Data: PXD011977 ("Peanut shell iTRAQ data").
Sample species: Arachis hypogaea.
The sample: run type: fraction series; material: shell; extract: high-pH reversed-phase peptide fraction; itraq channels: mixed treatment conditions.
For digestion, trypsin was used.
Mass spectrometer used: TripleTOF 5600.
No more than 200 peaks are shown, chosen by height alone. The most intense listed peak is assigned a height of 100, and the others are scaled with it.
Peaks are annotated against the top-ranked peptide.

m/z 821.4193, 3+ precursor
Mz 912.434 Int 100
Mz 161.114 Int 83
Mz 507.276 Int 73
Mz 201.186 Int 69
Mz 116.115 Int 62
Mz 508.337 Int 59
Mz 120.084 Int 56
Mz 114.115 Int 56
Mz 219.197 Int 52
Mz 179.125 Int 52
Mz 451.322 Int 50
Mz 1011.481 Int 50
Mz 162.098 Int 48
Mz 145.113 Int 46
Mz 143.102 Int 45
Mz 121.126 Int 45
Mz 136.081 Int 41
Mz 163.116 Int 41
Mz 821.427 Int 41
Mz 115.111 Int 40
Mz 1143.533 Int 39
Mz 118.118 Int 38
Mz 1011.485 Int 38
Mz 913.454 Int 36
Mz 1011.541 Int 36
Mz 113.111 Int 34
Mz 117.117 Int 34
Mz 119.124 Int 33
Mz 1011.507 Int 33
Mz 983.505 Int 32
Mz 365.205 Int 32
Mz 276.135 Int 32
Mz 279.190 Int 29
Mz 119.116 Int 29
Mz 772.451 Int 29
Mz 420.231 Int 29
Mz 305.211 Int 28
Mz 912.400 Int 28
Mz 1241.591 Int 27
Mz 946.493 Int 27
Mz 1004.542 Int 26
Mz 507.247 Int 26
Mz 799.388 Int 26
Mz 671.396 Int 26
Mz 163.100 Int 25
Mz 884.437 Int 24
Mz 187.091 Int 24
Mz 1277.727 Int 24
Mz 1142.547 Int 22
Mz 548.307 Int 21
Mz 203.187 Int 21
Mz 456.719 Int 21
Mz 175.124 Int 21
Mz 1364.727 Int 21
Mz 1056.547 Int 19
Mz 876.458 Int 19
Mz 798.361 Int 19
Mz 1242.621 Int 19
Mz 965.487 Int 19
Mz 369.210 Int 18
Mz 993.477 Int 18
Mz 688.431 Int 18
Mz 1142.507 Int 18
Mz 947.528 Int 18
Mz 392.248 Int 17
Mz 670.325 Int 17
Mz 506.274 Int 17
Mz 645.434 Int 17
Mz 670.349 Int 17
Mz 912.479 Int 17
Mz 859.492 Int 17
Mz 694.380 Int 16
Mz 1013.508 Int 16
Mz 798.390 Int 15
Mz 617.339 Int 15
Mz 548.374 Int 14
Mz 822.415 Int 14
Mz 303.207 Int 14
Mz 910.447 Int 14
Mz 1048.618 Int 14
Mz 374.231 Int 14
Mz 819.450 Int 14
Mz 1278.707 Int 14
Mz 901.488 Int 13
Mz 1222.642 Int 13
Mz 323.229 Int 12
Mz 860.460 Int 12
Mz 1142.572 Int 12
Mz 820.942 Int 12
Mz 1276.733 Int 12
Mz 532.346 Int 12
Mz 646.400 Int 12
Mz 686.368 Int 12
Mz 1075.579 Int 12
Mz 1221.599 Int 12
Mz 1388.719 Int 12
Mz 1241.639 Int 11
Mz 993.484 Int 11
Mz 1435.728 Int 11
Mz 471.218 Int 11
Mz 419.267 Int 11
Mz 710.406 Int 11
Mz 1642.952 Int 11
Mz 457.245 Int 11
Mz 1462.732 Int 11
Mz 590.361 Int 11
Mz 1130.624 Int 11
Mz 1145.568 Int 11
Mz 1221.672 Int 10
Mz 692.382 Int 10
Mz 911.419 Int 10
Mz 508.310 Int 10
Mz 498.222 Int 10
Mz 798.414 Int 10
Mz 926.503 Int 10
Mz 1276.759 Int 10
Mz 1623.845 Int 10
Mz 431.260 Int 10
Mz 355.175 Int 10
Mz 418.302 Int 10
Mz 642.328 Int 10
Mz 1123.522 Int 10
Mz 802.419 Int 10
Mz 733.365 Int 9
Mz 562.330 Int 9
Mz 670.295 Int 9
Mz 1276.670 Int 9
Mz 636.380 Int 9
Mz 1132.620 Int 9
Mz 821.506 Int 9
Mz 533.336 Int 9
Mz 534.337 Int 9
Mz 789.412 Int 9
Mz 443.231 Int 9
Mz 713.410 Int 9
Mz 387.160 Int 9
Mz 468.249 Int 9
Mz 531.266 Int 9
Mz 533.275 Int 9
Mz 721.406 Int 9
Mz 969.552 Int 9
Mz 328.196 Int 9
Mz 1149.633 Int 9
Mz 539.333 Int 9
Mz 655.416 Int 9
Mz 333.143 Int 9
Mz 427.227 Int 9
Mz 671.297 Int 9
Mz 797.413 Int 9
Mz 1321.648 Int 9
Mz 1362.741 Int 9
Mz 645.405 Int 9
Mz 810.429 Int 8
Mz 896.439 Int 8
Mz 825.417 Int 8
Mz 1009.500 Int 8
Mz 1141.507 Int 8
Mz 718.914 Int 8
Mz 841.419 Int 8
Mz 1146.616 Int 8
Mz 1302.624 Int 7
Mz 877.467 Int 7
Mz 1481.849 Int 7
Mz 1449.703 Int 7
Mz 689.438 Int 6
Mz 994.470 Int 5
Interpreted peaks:
reporter 113.111
reporter 114.115
reporter 115.111
reporter 116.115
reporter 117.117
reporter 118.118
reporter 119.116
tag ion 305.211
b1 392.248
y1 451.322
b2 507.276
y2 508.337
a3 642.328
b3 670.325
y3 671.396
y4 772.451
b4 798.390
y5 859.492
a5 884.437
b5 912.434
a6 983.505
b6-H2O 993.484
b6 1011.507
y7-H2O 1056.547
b7 1142.547
b8 1241.591
Possible peptides:
1) [iTRAQ8plex]-SDYQNVMVFQSSTYGK[iTRAQ8plex] - confident
Mass error: -2.0 ppm | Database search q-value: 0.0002 | Observed mass: 2461.236 Da